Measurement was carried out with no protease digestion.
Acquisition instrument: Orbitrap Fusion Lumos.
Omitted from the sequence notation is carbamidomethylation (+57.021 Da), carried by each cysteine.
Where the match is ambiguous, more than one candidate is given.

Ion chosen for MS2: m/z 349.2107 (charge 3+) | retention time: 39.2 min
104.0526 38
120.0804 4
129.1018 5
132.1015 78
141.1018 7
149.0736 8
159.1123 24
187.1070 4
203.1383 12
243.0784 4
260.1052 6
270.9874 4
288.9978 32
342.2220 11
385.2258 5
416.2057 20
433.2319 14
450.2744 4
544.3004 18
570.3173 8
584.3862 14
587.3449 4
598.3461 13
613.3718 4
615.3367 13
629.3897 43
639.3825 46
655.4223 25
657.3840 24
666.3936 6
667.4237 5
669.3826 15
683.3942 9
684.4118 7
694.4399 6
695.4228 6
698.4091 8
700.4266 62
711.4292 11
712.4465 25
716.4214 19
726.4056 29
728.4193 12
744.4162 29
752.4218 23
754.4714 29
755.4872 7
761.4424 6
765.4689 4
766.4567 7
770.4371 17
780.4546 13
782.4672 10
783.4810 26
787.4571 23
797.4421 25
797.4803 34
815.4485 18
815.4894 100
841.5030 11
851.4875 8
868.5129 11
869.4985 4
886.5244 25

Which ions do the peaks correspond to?
132.1015 → y1
203.1383 → y2
260.1052 → b2
416.2057 → b3
544.3004 → b4
657.3840 → b5
744.4162 → b6
243.0784 → b2-17
726.4056 → b6-18
629.3897 → a5
716.4214 → a6
104.0526 → M immonium

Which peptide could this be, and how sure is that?
MQRKLSVAL
Confidence: 0.95

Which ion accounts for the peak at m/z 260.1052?
The peak at m/z 260.1052 is the ion b2, which here means the first 2 residues (MQ), charge 1+.

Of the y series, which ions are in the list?
y1 and y2.

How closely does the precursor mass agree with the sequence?
The theoretical m/z is 349.2111, which gives an error of -1.1 ppm.

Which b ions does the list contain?
b2, b3, b4, b5 and b6.